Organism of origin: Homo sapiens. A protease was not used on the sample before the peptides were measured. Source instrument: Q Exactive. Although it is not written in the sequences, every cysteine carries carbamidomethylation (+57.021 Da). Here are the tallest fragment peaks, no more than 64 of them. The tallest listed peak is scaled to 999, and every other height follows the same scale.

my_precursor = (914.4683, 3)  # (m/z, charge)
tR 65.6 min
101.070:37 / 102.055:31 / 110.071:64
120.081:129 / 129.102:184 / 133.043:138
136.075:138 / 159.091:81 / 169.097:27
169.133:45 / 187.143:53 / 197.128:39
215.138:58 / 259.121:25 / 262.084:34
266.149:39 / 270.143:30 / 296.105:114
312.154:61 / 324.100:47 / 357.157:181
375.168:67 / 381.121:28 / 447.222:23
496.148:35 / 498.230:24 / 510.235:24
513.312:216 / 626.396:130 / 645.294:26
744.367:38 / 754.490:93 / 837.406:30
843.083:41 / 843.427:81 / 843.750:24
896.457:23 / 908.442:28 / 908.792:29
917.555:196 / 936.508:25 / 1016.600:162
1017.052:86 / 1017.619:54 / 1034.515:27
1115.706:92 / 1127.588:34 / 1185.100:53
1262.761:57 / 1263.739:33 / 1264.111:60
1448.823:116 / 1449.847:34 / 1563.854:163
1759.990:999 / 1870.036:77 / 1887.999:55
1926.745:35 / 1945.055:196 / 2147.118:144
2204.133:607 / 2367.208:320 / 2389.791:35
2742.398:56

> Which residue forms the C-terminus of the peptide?
Glycine (G)

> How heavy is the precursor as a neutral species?
The neutral mass is 2740.383 Da, from (m/z − 1.00728) × 3.

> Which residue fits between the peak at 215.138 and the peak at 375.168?
Delta = 160.030; match: cysteine (C) with carbamidomethylation (residue mass 160.031).

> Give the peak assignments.
513.312 = y5+, 626.396 = y6+, 754.490 = y7+, 917.555 = y8+, 1115.706 = y10+, 1262.761 = y11+, 1448.823 = y12+, 1563.854 = y13+, 1759.990 = y15+, 1945.055 = y17+, 2147.118 = y19+, 2204.133 = y20+, 2367.208 = y21+, 1264.111 = y22++, 843.083 = y22+++, 215.138 = b2+, 375.168 = b3+, 1870.036 = y16-H2O+, 197.128 = b2-H2O+, 357.157 = b3-H2O+, 187.143 = a2+, 908.442 = p-H2O+++, 908.792 = p-NH3+++, 169.097 = int. PA, 262.084 = int. TC, 296.105 = int. CY-CO, 312.154 = int. PVD, 324.100 = int. CY, 381.121 = int. CYG, 496.148 = int. CYGD, 498.230 = int. PVDW, 744.367 = int. PVDWFV, 101.070 = imm Q, 120.081 = imm F, 133.043 = imm C(cam), 136.075 = imm Y, 159.091 = imm W

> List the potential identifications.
{"LTCYGDSGQPVDWFVVYKLPALRG": 0.90}